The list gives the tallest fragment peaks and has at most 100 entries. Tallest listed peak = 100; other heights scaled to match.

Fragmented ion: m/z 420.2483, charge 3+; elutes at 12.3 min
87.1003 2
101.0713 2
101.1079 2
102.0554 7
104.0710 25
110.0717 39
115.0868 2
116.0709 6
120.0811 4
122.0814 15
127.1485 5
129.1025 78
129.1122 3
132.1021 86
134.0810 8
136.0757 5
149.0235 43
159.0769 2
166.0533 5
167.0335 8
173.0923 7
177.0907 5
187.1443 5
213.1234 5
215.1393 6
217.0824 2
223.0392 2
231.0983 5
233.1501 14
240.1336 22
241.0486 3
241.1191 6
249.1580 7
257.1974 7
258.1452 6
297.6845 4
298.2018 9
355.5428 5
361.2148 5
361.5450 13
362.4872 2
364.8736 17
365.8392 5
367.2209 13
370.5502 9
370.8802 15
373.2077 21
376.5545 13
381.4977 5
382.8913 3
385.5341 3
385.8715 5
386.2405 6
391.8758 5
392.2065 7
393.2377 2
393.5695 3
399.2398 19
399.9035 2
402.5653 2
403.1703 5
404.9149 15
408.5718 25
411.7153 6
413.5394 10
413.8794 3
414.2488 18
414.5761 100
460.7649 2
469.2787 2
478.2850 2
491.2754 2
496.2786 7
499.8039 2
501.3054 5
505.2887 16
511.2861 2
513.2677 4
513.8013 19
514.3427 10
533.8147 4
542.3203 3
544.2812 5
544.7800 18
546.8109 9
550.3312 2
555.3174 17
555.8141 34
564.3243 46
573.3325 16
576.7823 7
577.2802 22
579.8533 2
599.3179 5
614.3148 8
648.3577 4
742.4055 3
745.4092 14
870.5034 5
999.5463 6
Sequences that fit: {"KEKKPSKEATL": 0.90}
Theoretical neutral mass: 1257.7293 Da
Precursor error: -4.9 ppm
Matched intensity: 44%
Bonds covered: 7 of 10
From protein: Protein FAM13B (FAM13B, Q9NYF5)
Protein positions: 667-677
Neutral mass: 1257.723 Da
Assigned peaks: 132.1021 is y(1), 233.1501 is y(2), 648.3577 is y(6), 745.4092 is y(7), 373.2077 is y(7)++, 501.3054 is y(9)++, 258.1452 is b(2), 386.2405 is b(3), 478.2850 is b(8)++, 513.8013 is b(9)++, 564.3243 is b(10)++, 215.1393 is y(2)-H2O, 240.1336 is b(2)-H2O, 241.1191 is b(2)-NH3, 249.1580 is b(4)-NH3++, 297.6845 is b(5)-NH3++, 469.2787 is b(8)-H2O++, 505.2887 is b(9)-NH3++, 555.3174 is b(10)-H2O++, 555.8141 is b(10)-NH3++, 101.1079 is a(1), 414.2488 is p-H2O+++, 414.5761 is p-NH3+++, 173.0923 is int. AT, 257.1974 is int. KK, 513.2677 is int. PSKEA, 614.3148 is int. PSKEAT, 102.0554 is imm. E

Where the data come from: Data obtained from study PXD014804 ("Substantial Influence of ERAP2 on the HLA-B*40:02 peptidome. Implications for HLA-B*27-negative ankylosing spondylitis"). Sample species: Homo sapiens. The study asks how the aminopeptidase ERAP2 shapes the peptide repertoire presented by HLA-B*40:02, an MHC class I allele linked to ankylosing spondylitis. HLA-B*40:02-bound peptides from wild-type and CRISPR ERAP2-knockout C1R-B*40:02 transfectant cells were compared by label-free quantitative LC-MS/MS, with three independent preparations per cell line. The sample: strain: HMy2.C1R transfected with HLA-B*40:02; material: B lymphoblastoid cells; extract: HLA class I-bound peptides (W6/32 immunoaffinity, acid elution). Take into account that no protease digestion was applied to these peptides. MS instrument: Q Exactive | fragmentation: HCD.